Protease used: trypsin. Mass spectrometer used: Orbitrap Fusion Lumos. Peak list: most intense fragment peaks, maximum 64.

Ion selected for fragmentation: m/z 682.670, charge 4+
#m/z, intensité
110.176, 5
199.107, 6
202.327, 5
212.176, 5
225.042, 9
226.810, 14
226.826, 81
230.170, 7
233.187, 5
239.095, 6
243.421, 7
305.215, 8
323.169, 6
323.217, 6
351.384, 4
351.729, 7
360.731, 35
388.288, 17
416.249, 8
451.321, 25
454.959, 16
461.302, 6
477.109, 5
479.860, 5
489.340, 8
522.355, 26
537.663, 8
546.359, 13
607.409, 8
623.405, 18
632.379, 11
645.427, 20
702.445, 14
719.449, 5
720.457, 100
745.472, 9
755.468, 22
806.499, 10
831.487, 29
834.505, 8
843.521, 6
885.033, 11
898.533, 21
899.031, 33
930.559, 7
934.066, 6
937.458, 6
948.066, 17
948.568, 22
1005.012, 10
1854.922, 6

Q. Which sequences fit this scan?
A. {"[TMTpro]-ALGVGEVK[TMTpro]FTGQVLPTAK[TMTpro]": "high, 99%"}

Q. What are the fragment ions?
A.
451.321,y1
522.355,y2
623.405,y3
720.457,y4
360.731,y4++
489.340,b2
546.359,b3
645.427,b4
702.445,b5
831.487,b6
930.559,b7
755.468,b9++
834.505,b11++
898.533,b12++
948.066,b13++
351.729,y4-H2O++
199.107,internal-PT
305.215,whole tag
899.031,b12++ isotope
948.568,b13++ isotope

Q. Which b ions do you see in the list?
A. b2, b3, b4, b5, b6, b7, b9, b11, b12 and b13.

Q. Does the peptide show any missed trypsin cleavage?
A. The count is 1, after K8.

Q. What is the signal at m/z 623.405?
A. The ion at m/z 623.405 is y3, corresponding to the last 3 residues (TAK), charge 1+.